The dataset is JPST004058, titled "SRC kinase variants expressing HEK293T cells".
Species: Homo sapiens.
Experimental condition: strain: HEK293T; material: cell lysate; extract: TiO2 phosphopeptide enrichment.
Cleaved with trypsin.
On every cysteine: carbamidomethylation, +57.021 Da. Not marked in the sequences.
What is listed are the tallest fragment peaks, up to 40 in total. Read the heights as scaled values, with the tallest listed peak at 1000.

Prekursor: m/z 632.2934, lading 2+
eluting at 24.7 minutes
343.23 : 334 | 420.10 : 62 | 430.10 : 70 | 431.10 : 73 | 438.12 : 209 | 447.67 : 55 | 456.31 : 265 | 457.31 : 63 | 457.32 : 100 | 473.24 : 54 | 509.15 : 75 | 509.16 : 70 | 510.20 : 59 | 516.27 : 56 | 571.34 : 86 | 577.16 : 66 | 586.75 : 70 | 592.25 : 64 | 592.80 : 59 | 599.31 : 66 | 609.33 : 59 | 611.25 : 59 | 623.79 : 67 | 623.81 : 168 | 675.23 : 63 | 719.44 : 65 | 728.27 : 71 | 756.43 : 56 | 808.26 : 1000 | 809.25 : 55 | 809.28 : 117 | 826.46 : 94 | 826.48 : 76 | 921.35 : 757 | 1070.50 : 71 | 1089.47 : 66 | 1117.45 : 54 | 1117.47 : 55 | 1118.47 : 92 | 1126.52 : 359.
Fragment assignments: 343.23 [y3]; 456.31 [y4]; 571.34 [y5]; 826.46 [y8]; 1126.52 [y10]; 438.12 [b3]; 509.15 [b4]; 808.26 [b7]; 921.35 [b8]; 1117.47 [b10]; 420.10 [b3-18]; 675.23 [b6-18]; 1089.47 [a10]
Proposed peptide: HGY[Phospho]APSDLPVK
Confidence in the match: 99%
Not ruled out: none
PTMs: phosphorylation on Y3
Chemical formula: C54H83N14O19P
Error: +2.1 ppm
Bond coverage: 7 of 10
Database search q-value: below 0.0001
Measured neutral mass: 1262.572 Da